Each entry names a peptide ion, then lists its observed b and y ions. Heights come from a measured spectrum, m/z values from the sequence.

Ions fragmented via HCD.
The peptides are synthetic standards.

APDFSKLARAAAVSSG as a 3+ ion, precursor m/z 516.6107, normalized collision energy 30
• 163.071:73 (y2)
• 169.097:10 (b2)
• 250.103:13 (y3)
• 284.124:13 (b3)
• 431.193:7 (b4)
• 493.775:2 (b9++)
• 515.804:2 (y11++)
• 518.225:4 (b5)
• 529.293:10 (b10++)
• 559.320:3 (y12++)
• 564.812:36 (b11++)
• 600.330:100 (b12++)
• 646.320:3 (b6)
• 649.864:75 (b13++)
• 690.367:8 (y14++)
• 693.380:55 (b14++)
• 736.896:4 (b15++)
• 789.421:2 (y9)
• 1199.653:6 (b12)

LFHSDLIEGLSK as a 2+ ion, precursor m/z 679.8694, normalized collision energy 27
• 147.113:4 (y1)
• 234.145:10 (y2)
• 261.160:3 (b2)
• 347.229:1 (y3)
• 398.219:20 (b3)
• 404.250:7 (y4)
• 485.251:3 (b4)
• 533.293:6 (y5)
• 549.793:100 (y10++)
• 600.278:3 (b5)
• 623.327:16 (y11++)
• 646.377:4 (y6)
• 713.362:4 (b6)
• 759.461:4 (y7)
• 826.446:3 (b7)
• 874.488:8 (y8)
• 955.488:3 (b8)
• 961.520:27 (y9)
• 1012.510:3 (b9)
• 1098.579:10 (y10)
• 1125.594:3 (b10)
• 1212.626:1 (b11)

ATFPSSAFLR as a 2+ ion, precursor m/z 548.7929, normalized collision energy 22
• 173.092:7 (b2)
• 320.160:3 (b3)
• 389.216:67 (y7++)
• 417.213:1 (b4)
• 435.271:1 (y3)
• 462.751:90 (y8++)
• 506.309:2 (y4)
• 513.274:1 (y9++)
• 593.341:3 (y5)
• 680.373:9 (y6)
• 777.425:100 (y7)
• 924.494:13 (y8)

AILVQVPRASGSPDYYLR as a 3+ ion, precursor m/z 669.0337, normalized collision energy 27
• 175.119:2 (y1)
• 185.128:37 (b2)
• 298.213:30 (b3)
• 397.281:5 (b4)
• 413.708:5 (y6++)
• 525.340:1 (b5)
• 614.330:9 (y4)
• 624.408:1 (b6)
• 691.347:31 (y12++)
• 740.881:29 (y13++)
• 804.910:100 (y14++)
• 826.409:3 (y6)
• 854.444:70 (y15++)
• 910.986:97 (y16++)